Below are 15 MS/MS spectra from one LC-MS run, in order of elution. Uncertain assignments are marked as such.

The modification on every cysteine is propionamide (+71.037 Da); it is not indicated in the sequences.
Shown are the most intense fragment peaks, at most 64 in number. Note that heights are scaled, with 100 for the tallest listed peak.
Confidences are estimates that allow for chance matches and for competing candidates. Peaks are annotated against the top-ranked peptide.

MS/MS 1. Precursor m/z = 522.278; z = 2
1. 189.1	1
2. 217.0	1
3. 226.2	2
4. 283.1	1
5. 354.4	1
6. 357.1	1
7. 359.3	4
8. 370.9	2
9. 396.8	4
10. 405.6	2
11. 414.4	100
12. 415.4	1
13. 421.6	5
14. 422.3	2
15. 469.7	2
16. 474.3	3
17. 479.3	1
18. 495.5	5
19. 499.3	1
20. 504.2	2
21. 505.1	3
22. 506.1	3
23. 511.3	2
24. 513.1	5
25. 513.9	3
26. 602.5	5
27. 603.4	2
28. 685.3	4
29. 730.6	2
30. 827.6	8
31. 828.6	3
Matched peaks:
359.3: y3+ +AIR
474.3: y4+ +D
602.5: y5+ +K
730.6: y6+ +Q
827.6: y7+ +P
414.4: y7++
685.3: b6+
603.4: y5+ 13C
828.6: y7+ 13C
Proposed peptide: SEPQKDAIR
Match confidence: fairly high
Alternative assignments: none found
Molecular formula: C43H74N14O16; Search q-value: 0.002; Order taken from the database: S1-E2, A7-R9

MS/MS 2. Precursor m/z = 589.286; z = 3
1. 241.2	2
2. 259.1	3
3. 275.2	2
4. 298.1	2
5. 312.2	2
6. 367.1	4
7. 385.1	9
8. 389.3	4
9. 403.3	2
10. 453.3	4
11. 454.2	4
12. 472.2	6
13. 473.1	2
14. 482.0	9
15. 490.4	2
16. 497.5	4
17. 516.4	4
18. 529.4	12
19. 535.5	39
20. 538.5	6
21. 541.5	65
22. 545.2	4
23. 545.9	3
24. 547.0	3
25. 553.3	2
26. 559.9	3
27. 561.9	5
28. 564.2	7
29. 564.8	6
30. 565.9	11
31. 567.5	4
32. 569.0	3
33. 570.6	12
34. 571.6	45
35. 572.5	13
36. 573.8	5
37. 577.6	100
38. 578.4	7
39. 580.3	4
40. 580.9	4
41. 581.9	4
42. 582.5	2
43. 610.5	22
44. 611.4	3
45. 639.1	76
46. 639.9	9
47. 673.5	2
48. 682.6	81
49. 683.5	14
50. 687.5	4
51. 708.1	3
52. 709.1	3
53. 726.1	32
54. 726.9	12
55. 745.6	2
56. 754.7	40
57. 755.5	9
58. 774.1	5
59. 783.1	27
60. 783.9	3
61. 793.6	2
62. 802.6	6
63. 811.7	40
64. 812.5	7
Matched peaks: nothing assigned
Proposed peptide: no peptide assigned

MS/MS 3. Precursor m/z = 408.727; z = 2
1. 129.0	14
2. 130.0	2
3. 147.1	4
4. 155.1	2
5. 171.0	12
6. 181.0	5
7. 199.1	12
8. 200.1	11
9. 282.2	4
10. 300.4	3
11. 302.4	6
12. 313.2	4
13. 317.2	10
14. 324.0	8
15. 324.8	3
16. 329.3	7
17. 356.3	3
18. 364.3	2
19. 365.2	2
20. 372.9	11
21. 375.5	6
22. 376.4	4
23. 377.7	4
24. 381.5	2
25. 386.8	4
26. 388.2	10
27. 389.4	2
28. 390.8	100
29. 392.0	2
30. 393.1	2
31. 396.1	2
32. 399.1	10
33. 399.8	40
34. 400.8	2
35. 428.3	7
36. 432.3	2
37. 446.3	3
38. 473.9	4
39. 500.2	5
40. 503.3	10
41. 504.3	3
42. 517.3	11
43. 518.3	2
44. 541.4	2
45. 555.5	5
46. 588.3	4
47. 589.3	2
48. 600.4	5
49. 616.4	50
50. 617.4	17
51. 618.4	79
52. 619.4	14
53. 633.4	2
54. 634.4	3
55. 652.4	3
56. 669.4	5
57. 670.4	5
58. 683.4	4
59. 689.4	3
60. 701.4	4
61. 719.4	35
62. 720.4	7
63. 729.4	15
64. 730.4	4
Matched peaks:
147.1: y1+ +K
317.2: y3+ +AV
388.2: y4+ +A
517.3: y5+ +E
616.4: y6+ +V
129.0: y1-H2O+
669.4: y7-H2O+
282.2: b3-H2O+
652.4: b7-H2O+
399.8: precursor-H2O++
389.4: y4+ 13C
518.3: y5+ 13C
617.4: y6+ 13C
Proposed peptide: EAVEAAVK
Match confidence: low
Alternative assignments: none found

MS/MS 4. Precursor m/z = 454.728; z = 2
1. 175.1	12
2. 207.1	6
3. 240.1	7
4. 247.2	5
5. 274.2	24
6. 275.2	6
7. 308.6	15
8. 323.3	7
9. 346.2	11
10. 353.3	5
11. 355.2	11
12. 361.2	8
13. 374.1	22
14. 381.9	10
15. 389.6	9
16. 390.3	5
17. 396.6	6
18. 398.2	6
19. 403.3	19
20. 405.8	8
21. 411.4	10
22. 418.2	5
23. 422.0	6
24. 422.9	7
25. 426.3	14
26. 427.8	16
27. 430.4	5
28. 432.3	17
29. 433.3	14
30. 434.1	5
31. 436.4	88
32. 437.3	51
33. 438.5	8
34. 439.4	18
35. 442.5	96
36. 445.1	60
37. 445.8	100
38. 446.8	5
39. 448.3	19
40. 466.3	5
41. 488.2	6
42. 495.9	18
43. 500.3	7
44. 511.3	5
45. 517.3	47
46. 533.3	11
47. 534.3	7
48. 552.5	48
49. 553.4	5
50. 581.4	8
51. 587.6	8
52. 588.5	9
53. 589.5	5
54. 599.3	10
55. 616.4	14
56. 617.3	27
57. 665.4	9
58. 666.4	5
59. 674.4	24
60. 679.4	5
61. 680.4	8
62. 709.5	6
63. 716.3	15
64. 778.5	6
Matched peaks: nothing assigned
Proposed peptide: no peptide assigned

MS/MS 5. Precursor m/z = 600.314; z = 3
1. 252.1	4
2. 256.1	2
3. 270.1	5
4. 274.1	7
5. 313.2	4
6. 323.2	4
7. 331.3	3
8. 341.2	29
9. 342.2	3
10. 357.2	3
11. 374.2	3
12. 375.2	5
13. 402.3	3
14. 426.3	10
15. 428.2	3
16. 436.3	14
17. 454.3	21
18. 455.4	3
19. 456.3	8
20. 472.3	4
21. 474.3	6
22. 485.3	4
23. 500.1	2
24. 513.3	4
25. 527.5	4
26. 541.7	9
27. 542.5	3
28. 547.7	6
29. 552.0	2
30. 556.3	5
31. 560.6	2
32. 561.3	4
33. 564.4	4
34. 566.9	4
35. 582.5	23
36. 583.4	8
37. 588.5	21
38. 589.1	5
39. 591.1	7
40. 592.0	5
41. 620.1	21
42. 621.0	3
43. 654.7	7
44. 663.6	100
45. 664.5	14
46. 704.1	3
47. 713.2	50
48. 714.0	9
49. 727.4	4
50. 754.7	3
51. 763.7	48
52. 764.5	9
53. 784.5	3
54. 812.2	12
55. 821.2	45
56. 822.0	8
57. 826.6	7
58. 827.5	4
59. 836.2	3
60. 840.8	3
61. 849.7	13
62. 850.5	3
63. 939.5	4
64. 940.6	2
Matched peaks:
784.5: y7+
527.5: y9++ +IR
620.1: y11++ +GQ
663.6: y12++ +S
713.2: y13++ +V
763.7: y14++ +T
821.2: y15++ +D
849.7: y16++ +G
274.1: b3+ +TGD
375.2: b4+ +T
474.3: b5+ +V
561.3: b6+ +S
582.5: y10-H2O++
256.1: b3-H2O+
357.2: b4-H2O+
Proposed peptide: TGDTVSGQIRPPKEGEK
Match confidence: high
Alternative assignments: none found
Molecular formula: C75H127N23O28; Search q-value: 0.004; Order taken from the database: G7-Q8, I9-R10, P11-K17

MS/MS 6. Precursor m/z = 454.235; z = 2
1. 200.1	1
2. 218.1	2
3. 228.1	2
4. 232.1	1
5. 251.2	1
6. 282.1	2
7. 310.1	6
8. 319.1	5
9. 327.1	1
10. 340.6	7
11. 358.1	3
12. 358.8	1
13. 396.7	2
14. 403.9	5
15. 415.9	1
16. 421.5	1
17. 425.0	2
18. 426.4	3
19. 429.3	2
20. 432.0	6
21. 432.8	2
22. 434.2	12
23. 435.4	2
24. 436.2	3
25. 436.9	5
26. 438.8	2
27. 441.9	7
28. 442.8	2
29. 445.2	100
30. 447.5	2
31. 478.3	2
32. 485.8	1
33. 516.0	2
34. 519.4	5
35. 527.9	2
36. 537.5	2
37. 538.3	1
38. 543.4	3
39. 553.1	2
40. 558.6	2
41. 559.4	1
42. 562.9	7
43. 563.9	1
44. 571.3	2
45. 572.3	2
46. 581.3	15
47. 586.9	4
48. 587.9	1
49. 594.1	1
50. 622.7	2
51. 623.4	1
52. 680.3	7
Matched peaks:
319.1: y3+ +SGR
434.2: y4+ +D
581.3: y5+ +F
680.3: y6+ +V
340.6: y6++
310.1: b3-NH3+
571.3: b5-H2O+
572.3: b5-NH3+
445.2: precursor-H2O++
435.4: y4+ 13C
Proposed peptide: QVVFDSGR
Match confidence: medium
Alternative assignments: none found

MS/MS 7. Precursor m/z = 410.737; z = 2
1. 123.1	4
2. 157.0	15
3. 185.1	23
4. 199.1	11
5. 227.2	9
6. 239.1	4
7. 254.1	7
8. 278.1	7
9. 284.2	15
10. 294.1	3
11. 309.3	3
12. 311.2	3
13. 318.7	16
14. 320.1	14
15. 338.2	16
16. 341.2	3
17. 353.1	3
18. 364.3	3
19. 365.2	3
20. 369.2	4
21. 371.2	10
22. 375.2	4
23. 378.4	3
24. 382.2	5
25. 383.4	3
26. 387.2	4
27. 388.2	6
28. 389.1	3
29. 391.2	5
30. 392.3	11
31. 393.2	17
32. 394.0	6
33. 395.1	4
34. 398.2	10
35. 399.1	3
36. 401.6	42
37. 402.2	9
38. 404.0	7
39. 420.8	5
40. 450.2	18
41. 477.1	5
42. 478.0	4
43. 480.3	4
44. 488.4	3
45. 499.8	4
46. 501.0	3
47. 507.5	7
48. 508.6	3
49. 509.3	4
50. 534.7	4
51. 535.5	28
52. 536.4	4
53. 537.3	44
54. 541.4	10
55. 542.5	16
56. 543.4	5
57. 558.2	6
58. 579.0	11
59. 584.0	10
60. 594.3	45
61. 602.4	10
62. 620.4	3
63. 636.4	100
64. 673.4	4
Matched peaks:
393.2: y3+ +FAR
450.2: y4+ +G
537.3: y5+ +S
636.4: y6+ +V
318.7: y6++
185.1: b2+ +AI
284.2: b3+ +V
371.2: b4+ +S
353.1: b4-H2O+
157.0: a2+ or y1-H2O+
401.6: precursor-H2O++
394.0: y3+ 13C
Proposed peptide: AIVSGFAR
Match confidence: fairly high
Alternative assignments: none found
Molecular formula: C37H61N11O10; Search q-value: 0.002; Order taken from the database: A1-I2, F6-R8

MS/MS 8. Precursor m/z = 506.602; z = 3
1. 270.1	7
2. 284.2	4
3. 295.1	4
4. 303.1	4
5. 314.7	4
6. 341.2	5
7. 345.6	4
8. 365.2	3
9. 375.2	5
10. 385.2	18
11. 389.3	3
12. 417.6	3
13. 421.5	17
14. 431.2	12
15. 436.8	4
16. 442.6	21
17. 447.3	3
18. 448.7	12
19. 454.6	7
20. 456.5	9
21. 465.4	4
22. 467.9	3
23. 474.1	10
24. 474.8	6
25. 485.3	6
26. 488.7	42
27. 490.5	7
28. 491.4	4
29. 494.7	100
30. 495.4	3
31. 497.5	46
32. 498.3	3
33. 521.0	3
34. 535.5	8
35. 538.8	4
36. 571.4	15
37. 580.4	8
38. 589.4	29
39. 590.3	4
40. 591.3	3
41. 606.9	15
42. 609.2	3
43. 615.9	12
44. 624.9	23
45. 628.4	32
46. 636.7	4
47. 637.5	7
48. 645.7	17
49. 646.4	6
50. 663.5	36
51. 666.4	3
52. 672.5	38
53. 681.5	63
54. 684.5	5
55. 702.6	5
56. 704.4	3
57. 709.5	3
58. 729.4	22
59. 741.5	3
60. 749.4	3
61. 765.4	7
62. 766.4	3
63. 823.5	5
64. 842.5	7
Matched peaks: nothing assigned
Proposed peptide: no peptide assigned

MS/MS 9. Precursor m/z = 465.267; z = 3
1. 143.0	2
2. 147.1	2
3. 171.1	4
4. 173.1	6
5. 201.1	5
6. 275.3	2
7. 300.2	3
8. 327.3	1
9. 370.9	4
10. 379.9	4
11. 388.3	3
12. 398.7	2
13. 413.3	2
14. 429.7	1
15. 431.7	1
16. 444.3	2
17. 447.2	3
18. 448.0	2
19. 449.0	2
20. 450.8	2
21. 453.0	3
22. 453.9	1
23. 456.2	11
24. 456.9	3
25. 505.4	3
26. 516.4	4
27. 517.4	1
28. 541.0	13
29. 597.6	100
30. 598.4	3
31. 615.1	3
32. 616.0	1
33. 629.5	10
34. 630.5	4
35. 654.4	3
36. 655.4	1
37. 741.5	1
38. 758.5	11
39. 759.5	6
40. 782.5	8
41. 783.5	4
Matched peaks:
654.4: y5+
449.0: y7++ +IE
505.4: y8++ +I
541.0: y9++ +A
597.6: y10++ +I
201.1: b2+ +TV
370.9: b7++
173.1: a2+
655.4: y5+ 13C
Proposed peptide: TVIAIIENHQQK
Match confidence: fairly high
Alternative assignments: none found
Molecular formula: C61H104N18O19; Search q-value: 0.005; Order taken from the database: T1-V2, I6-E7, N8-K12

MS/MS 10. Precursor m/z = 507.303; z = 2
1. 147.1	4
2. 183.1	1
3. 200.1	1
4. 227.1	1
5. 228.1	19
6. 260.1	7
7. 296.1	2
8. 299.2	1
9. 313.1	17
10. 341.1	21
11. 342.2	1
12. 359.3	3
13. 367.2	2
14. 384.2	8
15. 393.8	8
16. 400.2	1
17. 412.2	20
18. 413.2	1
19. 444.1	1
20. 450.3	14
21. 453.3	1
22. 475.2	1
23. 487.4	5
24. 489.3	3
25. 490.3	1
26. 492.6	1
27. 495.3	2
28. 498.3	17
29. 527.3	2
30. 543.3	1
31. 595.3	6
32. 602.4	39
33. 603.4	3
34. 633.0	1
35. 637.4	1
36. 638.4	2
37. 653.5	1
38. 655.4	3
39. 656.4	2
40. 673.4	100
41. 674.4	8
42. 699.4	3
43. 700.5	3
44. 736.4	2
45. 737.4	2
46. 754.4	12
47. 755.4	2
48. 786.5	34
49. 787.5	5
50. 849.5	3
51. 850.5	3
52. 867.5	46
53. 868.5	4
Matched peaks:
147.1: y1+ +K
260.1: y2+ +L
602.4: y5+ +KIT
673.4: y6+ +A
341.1: b4+
412.2: b5+ +A
754.4: b8+ +KIT
867.5: b9+ +L
655.4: y6-H2O+
849.5: b9-H2O+
313.1: a4+
384.2: a5+
498.3: precursor-H2O++
413.2: b5+ 13C
603.4: y5+ 13C
674.4: y6+ 13C
755.4: b8+ 13C
868.5: b9+ 13C
Proposed peptide: EGGPAKITLK
Match confidence: medium
Alternative assignments: ILNPKTEAK (very low)

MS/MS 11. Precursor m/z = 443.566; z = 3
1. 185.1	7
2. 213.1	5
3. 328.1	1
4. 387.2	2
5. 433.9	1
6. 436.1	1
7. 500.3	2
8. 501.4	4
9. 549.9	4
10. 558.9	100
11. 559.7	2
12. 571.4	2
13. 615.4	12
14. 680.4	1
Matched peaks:
501.4: y8++
558.9: y9++ +D
615.4: y10++ +I
213.1: b2+ +VI
549.9: y9-H2O++
185.1: a2+
Proposed peptide: VIDIWTHTTDK
Match confidence: fairly high
Alternative assignments: none found
Molecular formula: C60H93N15O19; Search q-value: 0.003; Order taken from the database: I4-K11

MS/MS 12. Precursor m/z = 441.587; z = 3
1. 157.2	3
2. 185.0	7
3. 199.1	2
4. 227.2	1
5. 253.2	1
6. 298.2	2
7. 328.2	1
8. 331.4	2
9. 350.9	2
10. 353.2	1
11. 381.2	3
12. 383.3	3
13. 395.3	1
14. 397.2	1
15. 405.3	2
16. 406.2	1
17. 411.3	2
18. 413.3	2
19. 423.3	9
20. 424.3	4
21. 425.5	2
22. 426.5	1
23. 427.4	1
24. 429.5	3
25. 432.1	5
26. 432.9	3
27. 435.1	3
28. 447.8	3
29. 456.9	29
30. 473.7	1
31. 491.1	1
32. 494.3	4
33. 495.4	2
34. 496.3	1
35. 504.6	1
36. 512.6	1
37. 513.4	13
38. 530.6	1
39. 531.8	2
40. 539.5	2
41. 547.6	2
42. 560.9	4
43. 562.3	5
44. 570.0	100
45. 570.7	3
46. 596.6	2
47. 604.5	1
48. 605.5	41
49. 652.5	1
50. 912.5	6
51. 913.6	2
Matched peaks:
350.9: y6++
912.5: y8+ +PD
456.9: y8++
513.4: y9++ +I
570.0: y10++ +L
605.5: y11++ +A
185.0: b2+ +IA
447.8: y8-H2O++
560.9: y10-H2O++
157.2: a2+
383.3: a4+
913.6: y8+ 13C
Proposed peptide: IALIPDHFTPAK
Match confidence: fairly high
Alternative assignments: none found
Molecular formula: C63H99N15O16; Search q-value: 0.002; Order taken from the database: P5-D6, H7-K12

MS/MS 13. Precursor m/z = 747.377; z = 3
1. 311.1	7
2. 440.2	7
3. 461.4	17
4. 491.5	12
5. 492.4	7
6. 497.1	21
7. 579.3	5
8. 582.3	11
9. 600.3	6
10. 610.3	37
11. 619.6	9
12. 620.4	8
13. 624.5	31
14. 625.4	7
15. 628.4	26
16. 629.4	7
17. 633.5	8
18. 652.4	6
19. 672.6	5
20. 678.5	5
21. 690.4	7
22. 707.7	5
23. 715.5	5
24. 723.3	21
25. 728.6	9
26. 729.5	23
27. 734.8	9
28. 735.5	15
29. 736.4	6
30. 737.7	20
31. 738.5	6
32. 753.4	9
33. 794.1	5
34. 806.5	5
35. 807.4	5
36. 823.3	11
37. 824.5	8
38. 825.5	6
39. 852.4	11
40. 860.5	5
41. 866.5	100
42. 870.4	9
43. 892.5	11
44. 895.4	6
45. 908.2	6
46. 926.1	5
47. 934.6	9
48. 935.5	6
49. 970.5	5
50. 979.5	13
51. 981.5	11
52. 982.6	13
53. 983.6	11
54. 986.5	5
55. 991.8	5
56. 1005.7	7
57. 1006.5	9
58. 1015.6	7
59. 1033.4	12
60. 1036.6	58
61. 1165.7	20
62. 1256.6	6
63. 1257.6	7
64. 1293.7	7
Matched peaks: nothing assigned
Proposed peptide: unknown

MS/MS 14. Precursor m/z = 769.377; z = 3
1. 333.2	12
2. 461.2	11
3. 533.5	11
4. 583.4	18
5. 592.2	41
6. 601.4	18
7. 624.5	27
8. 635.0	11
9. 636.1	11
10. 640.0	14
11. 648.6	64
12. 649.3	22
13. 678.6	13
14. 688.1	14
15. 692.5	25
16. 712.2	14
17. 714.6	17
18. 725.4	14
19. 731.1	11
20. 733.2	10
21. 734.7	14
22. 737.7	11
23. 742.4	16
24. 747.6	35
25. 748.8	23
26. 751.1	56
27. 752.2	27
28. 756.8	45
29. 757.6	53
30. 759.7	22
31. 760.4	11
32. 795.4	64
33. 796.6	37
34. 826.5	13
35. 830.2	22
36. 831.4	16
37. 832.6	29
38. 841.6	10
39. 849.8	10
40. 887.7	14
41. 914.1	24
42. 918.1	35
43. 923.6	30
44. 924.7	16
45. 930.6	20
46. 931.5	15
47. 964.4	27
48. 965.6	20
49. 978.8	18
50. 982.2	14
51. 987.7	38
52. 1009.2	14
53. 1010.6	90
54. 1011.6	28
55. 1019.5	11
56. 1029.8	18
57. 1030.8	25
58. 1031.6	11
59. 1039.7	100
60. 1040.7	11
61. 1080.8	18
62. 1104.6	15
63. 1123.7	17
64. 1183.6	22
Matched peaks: nothing assigned
Proposed peptide: unknown

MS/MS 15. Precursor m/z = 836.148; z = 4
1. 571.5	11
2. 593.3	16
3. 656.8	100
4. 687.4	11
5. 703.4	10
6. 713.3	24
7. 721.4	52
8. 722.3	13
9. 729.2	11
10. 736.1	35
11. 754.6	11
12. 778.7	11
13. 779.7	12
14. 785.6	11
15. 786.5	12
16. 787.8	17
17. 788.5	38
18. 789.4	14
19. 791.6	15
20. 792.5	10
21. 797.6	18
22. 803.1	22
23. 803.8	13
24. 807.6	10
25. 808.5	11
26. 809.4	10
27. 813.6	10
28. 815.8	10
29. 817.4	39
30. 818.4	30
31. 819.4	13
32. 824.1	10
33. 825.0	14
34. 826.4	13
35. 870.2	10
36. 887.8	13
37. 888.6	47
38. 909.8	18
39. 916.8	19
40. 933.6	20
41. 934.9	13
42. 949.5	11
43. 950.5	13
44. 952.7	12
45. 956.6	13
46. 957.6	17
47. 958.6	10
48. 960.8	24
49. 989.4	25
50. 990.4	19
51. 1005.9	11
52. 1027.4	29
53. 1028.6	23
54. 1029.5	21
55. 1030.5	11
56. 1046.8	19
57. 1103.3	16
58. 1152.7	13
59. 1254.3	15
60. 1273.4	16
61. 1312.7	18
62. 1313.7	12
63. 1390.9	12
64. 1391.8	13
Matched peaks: nothing assigned
Proposed peptide: none found

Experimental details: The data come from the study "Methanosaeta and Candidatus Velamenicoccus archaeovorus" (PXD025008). Sample conditions: run type: fraction series; organism: Methanosaeta and Candidatus Velamenicoccus archaeovorus (enrichment culture); material: cells; medium: methanogenic medium with limonene as carbon source; extract: 10 000 S pellet (10kS cells); fraction: gel slice 02. The digesting enzyme was trypsin. Which instrument and fragmentation? LTQ Orbitrap Velos and CID. MS2 resolution: low (0.5 m/z tolerance).